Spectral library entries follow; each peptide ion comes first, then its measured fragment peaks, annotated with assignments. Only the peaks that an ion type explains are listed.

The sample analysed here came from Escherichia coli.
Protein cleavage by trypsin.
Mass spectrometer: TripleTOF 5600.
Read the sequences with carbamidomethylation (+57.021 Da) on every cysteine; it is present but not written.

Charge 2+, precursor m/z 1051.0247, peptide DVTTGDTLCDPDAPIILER
- mz 215.10 abund 20 <b2>
- mz 304.16 abund 16 <y2>
- mz 316.15 abund 10 <b3>
- mz 399.19 abund 17 <b4-18>
- mz 417.24 abund 28 <y3>
- mz 530.33 abund 34 <y4>
- mz 589.26 abund 15 <b6>
- mz 672.29 abund 21 <b7-18>
- mz 690.30 abund 36 <b7>
- mz 740.47 abund 44 <y6>
- mz 803.39 abund 29 <b8>
- mz 811.51 abund 47 <y7>
- mz 893.44 abund 17 <y16^2>
- mz 963.41 abund 16 <b9>
- mz 1023.58 abund 61 <y9>
- mz 1042.02 abund 16 <p-18^2>
- mz 1078.45 abund 30 <b10>
- mz 1138.62 abund 45 <y10>
- mz 1281.61 abund 11 <y11-17>
- mz 1290.54 abund 12 <b12>
- mz 1298.66 abund 100 <y11>
- mz 1361.58 abund 19 <b13>
- mz 1411.75 abund 59 <y12>
Confidence: 99%

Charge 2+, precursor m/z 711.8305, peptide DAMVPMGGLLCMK
- mz 86.10 abund 100 <imm. L/I>
- mz 104.05 abund 75 <imm. M>
- mz 187.07 abund 75 <b2>
- mz 278.16 abund 47 <y2>
- mz 318.11 abund 53 <b3>
- mz 438.19 abund 42 <y3>
- mz 551.28 abund 55 <y4>
- mz 778.40 abund 68 <y7>
- mz 1006.51 abund 30 <y9>
Confidence: 99%

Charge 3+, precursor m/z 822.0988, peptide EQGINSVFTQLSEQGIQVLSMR
- mz 217.08 abund 12 <internal SE>
- mz 240.09 abund 19 <b2-18>
- mz 297.12 abund 31 <b3-18>
- mz 306.16 abund 19 <y2>
- mz 315.13 abund 23 <b3>
- mz 393.19 abund 90 <y3>
- mz 428.21 abund 16 <b4>
- mz 506.28 abund 34 <y4>
- mz 611.28 abund 23 <b6-18>
- mz 728.36 abund 36 <b7>
- mz 733.40 abund 50 <y6>
- mz 846.49 abund 23 <y7>
- mz 857.41 abund 35 <b8-18>
- mz 875.43 abund 32 <b8>
- mz 903.53 abund 100 <y8>
- mz 1031.56 abund 20 <y9>
- mz 1142.58 abund 17 <y10-18>
- mz 1217.61 abund 17 <b11>
- mz 1247.64 abund 54 <y11>
- mz 1360.75 abund 44 <y12>
- mz 1471.74 abund 9 <y13-17>
Confidence: 99%